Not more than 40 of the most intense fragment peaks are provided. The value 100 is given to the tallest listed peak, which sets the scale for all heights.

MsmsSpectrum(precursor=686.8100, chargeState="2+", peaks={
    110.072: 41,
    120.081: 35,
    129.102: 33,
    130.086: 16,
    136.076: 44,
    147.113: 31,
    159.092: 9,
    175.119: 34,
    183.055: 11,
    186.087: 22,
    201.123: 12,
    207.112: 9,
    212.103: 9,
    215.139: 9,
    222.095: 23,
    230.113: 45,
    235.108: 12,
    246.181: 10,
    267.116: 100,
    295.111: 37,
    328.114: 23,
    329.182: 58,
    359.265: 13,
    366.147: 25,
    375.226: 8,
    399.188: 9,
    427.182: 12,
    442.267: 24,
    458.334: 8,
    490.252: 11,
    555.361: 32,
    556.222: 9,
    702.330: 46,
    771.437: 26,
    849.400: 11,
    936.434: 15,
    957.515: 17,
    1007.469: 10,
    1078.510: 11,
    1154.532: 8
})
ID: MYAASFPDDVEK
How sure: 0.98
Not ruled out: none close
PTMs: none; Calculated monoisotopic mass: 1371.6017 Da; Intensity explained: 60%; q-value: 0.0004; Neutral mass: 1371.605 Da; Peptide ends: one end was not made by the enzyme
Ion assignments: 267.116 (a2); 702.330 (y6); 230.113 (internal AAS); 136.076 (imm Y); 295.111 (b2); 120.081 (imm F); 129.102 (y1-H2O); 147.113 (y1); 366.147 (b3); 328.114 (internal PDD); 130.086 (y1-NH3); 936.434 (y8); 235.108 (internal YA); 427.182 (internal PDDV); 490.252 (y4); 1078.510 (y10); 849.400 (y7); 1007.469 (y9); 556.222 (internal PDDVE); 207.112 (internal YA-CO); 212.103 (internal AAS-H2O); 375.226 (y3)

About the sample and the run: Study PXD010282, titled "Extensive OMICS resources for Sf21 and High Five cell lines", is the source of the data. The study covers Spodoptera frugiperda and Trichoplusia ni. Experimental condition: strain: Sf21; material: cells; extract: tryptic peptides, high pH reversed-phase prefractionated; method: MaxQuant Andromeda peak list, HCD FTMS. Proteins were digested with trypsin. The software merged each recognised isotope cluster into one peak at charge 1.